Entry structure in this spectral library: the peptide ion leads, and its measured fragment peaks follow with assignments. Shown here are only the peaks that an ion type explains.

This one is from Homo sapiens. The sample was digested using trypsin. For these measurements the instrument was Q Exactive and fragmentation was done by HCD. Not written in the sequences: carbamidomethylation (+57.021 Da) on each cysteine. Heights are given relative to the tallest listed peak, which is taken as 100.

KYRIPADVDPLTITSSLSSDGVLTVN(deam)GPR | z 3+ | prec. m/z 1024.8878
136.076 ... 9 imm. Y;
173.129 ... 10 internal SL-CO;
175.119 ... 9 y1;
183.150 ... 10 internal IP-CO;
187.144 ... 9 internal LT-CO;
201.124 ... 8 internal SL;
211.144 ... 11 internal IP;
215.140 ... 12 internal LT;
294.182 ... 21 internal PLT-H2O;
312.193 ... 11 internal PLT;
329.194 ... 100 y3;
427.218 ... 4 internal DPLT;
444.221 ... 8 y4;
498.220 ... 12 internal PADVD;
529.786 ... 10 b9++;
543.288 ... 4 y5;
578.312 ... 9 b10++;
634.855 ... 11 b11++;
644.338 ... 14 y6;
676.371 ... 24 b12-H2O++;
685.379 ... 22 b12++;
732.911 ... 14 b13-H2O++;
741.918 ... 10 b13++;
757.424 ... 23 y7;
783.441 ... 4 b14-H2O++;
792.439 ... 10 b14++;
826.956 ... 4 b15-H2O++;
844.461 ... 13 b7;
870.469 ... 11 b16-H2O++;
913.512 ... 35 y9;
936.015 ... 4 b17++;
1028.537 ... 18 y10;
1058.563 ... 54 b9;
1115.573 ... 31 y11;
1202.601 ... 59 y12;
1268.698 ... 9 b11;
1315.688 ... 17 y13;
1351.744 ... 8 b12-H2O;
1385.704 ... 3 y14-NH3;
1402.718 ... 18 y14;
1482.833 ... 3 b13;
1489.755 ... 25 y15;
1590.802 ... 23 y16;
1703.880 ... 4 y17;
1804.935 ... 3 y18
Confidence: firm, 99%